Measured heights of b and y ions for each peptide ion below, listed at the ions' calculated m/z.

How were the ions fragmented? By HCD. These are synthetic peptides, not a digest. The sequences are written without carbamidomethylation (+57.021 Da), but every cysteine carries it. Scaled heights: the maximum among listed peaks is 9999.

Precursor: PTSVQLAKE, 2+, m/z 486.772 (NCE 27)
(148.060, 1339) [y1]
(199.108, 4572) [b2]
(276.155, 4628) [y2]
(286.140, 1022) [b3]
(347.193, 2254) [y3]
(385.208, 909) [b4]
(413.245, 331) [b8++]
(438.245, 215) [y8++]
(460.277, 1748) [y4]
(513.267, 2240) [b5]
(588.335, 2041) [y5]
(626.351, 1876) [b6]
(687.404, 1334) [y6]
(697.388, 2580) [b7]
(774.436, 9999) [y7]
(825.483, 429) [b8]
(875.483, 8398) [y8]

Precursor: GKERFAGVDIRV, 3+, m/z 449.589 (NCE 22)
(118.086, 220) [y1]
(186.124, 1910) [b2]
(236.137, 182) [b4++]
(251.653, 271) [y4++]
(274.187, 187) [y2]
(301.187, 401) [y5++]
(309.672, 318) [b5++]
(315.166, 206) [b3]
(329.698, 148) [y6++]
(345.190, 2546) [b6++]
(365.216, 174) [y7++]
(373.701, 783) [b7++]
(387.271, 7201) [y3]
(423.235, 3322) [b8++]
(471.267, 156) [b4]
(480.749, 9921) [b9++]
(502.298, 4323) [y4]
(516.801, 1017) [y9++]
(537.291, 188) [b10++]
(581.322, 9999) [y10++]
(601.367, 452) [y5]
(618.336, 126) [b5]
(658.388, 1719) [y6]
(689.373, 453) [b6]
(729.425, 178) [y7]
(746.394, 568) [b7]
(845.463, 124) [b8]

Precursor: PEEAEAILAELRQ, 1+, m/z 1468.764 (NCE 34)
(227.103, 1160) [b2]
(303.178, 1052) [y2]
(356.145, 3281) [b3]
(416.262, 8969) [y3]
(427.182, 3410) [b4]
(545.304, 801) [y4]
(556.225, 3786) [b5]
(616.341, 1210) [y5]
(627.262, 9999) [b6]
(729.425, 1058) [y6]
(740.346, 5595) [b7]
(842.509, 971) [y7]
(853.430, 2685) [b8]
(913.547, 6889) [y8]
(924.467, 1521) [b9]
(1042.589, 603) [y9]
(1053.510, 1830) [b10]
(1113.626, 5161) [y10]
(1166.594, 793) [b11]
(1242.669, 4277) [y11]
(1322.695, 4423) [b12]
(1371.711, 484) [y12]

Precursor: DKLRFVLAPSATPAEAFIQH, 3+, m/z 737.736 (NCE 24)
(156.077, 1909) [y1]
(284.135, 433) [y2]
(397.219, 462) [y3]
(436.771, 317) [b7++]
(456.732, 8080) [y8++]
(472.290, 1914) [b8++]
(507.256, 1551) [y9++]
(520.816, 812) [b9++]
(544.288, 551) [y4]
(564.332, 1543) [b10++]
(599.851, 3149) [b11++]
(615.325, 859) [y5]
(634.817, 4599) [y12++]
(650.375, 9149) [b12++]
(670.336, 890) [y13++]
(698.901, 168) [b13++]
(734.420, 454) [b14++]
(744.367, 844) [y6]
(759.451, 352) [b6]
(798.941, 315) [b15++]
(815.405, 784) [y7]
(834.459, 423) [b16++]
(872.535, 939) [b7]
(907.994, 246) [b17++]
(912.457, 9999) [y8]
(943.572, 4509) [b8]
(984.539, 176) [y18++]
(1013.505, 1142) [y9]
(1028.565, 312) [b19++]
(1084.542, 335) [y10]
(1171.574, 380) [y11]
(1198.694, 546) [b11]
(1268.627, 455) [y12]
(1299.742, 1221) [b12]

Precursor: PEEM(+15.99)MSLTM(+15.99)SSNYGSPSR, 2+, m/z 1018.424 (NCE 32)
(175.119, 987) [y1]
(227.103, 6323) [b2]
(356.145, 9999) [b3]
(359.204, 6874) [y3]
(446.236, 2220) [y4]
(503.181, 2815) [b4]
(503.257, 5820) [y5]
(634.221, 2734) [b5]
(666.321, 2810) [y6]
(721.253, 997) [b6]
(780.363, 2705) [y7]
(834.337, 593) [b7]
(867.396, 4733) [y8]
(954.428, 9320) [y9]
(1101.463, 3698) [y10]
(1202.511, 6874) [y11]
(1315.595, 3020) [y12]
(1402.627, 3247) [y13]

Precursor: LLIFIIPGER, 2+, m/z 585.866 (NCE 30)
(175.119, 438) [y1]
(227.175, 8568) [b2]
(286.164, 36) [y5++]
(340.259, 2073) [b3]
(361.183, 151) [y3]
(416.240, 119) [y7++]
(458.236, 5873) [y4]
(472.782, 190) [y8++]
(487.328, 1866) [b4]
(571.320, 4824) [y5]
(600.412, 610) [b5]
(684.404, 6586) [y6]
(831.472, 9999) [y7]
(944.556, 4904) [y8]
(1057.641, 260) [y9]

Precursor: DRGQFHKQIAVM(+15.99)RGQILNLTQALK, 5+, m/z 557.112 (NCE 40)
(147.113, 9999) [y1]
(230.150, 767) [y4++]
(260.197, 3442) [y2]
(272.135, 543) [b2]
(331.234, 2627) [y3]
(371.175, 778) [b6++]
(435.222, 6845) [b7++]
(457.215, 779) [b4]
(459.293, 1816) [y4]
(499.252, 6786) [b8++]
(547.619, 796) [b14+++]
(555.794, 2326) [b9++]
(560.340, 5195) [y5]
(590.306, 7812) [b15+++]
(591.312, 2663) [b10++]
(604.284, 1366) [b5]
(628.000, 2057) [b16+++]
(640.847, 705) [b11++]
(673.424, 1826) [y6]
(714.364, 917) [b12++]
(741.343, 3986) [b6]
(787.467, 2020) [y7]
(869.438, 976) [b7]
(884.955, 810) [b15++]

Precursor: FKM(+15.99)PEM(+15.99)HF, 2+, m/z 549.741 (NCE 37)
(166.086, 3281) [y1]
(276.171, 9999) [b2]
(303.145, 8427) [y2]
(338.642, 648) [y5++]
(423.206, 2461) [b3]
(450.181, 2401) [y3]
(476.207, 1187) [y7++]
(579.223, 1120) [y4]
(676.276, 9652) [y5]
(823.311, 1697) [y6]

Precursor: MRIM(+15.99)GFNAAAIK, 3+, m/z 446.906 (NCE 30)
(147.113, 4755) [y1]
(201.120, 1171) [b3++]
(260.197, 2849) [y2]
(274.638, 934) [b4++]
(288.149, 3025) [b2]
(303.149, 986) [b5++]
(331.234, 3435) [y3]
(376.683, 122) [b6++]
(401.233, 3117) [b3]
(402.271, 4511) [y4]
(433.704, 687) [b7++]
(469.223, 1334) [b8++]
(473.308, 4572) [y5]
(548.268, 3542) [b4]
(587.351, 8857) [y6]
(604.334, 1082) [y11++]
(605.290, 9999) [b5]
(734.420, 452) [y7]
(752.358, 2079) [b6]
(791.441, 1593) [y8]
(866.401, 1144) [b7]
(937.438, 209) [b8]

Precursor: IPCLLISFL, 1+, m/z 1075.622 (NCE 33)
(211.144, 818) [b2]
(371.175, 9652) [b3]
(484.259, 9999) [b4]
(597.343, 3928) [b5]
(962.538, 1204) [y8]

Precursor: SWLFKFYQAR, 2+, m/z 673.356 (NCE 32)
(175.119, 819) [y1]
(246.156, 348) [y2]
(274.119, 9999) [b2]
(374.215, 580) [y3]
(387.203, 2788) [b3]
(406.724, 886) [y6++]
(480.259, 1034) [y7++]
(534.271, 310) [b4]
(536.801, 1529) [y8++]
(537.278, 2444) [y4]
(629.840, 544) [y9++]
(684.346, 5537) [y5]
(809.434, 246) [b6]
(812.441, 4467) [y6]
(959.510, 5341) [y7]
(972.498, 89) [b7]
(1072.594, 2605) [y8]

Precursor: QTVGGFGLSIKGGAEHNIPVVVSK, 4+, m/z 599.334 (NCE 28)
(147.113, 419) [y1]
(230.114, 1131) [b2]
(234.145, 848) [y2]
(314.705, 191) [y6++]
(329.182, 281) [b3]
(333.213, 310) [y3]
(432.282, 177) [y4]
(478.940, 231) [y14+++]
(496.798, 466) [y9++]
(545.646, 261) [y16+++]
(551.950, 176) [b17+++]
(561.319, 78) [y10++]
(602.348, 1878) [y18+++]
(628.403, 3610) [y6]
(651.370, 1235) [y19+++]
(653.859, 750) [y13++]
(670.377, 2467) [y20+++]
(689.385, 9999) [y21+++]
(717.907, 467) [y14++]
(722.407, 2893) [y22+++]
(741.487, 559) [y7]
(756.090, 356) [y23+++]
(760.399, 222) [b8]
(774.449, 296) [y15++]
(817.965, 861) [y16++]
(855.530, 547) [y8]
(903.018, 359) [y18++]
(1033.573, 172) [y21++]

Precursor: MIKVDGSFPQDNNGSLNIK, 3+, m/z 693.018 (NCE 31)
(147.113, 1916) [y1]
(244.166, 719) [y4++]
(245.132, 634) [b2]
(260.197, 1354) [y2]
(373.227, 268) [b3]
(374.240, 1337) [y3]
(472.295, 350) [b4]
(487.324, 941) [y4]
(488.252, 497) [b9++]
(551.778, 483) [y10++]
(574.356, 384) [y5]
(587.322, 428) [b5]
(600.304, 9999) [y11++]
(631.377, 2971) [y6]
(673.839, 511) [y12++]
(731.376, 1867) [b7]
(745.420, 1741) [y7]
(859.463, 2149) [y8]
(878.444, 3569) [b8]
(916.961, 693) [y17++]
(973.503, 748) [y18++]
(974.490, 3950) [y9]
(975.497, 1902) [b9]
(1102.549, 1277) [y10]
(1199.601, 2208) [y11]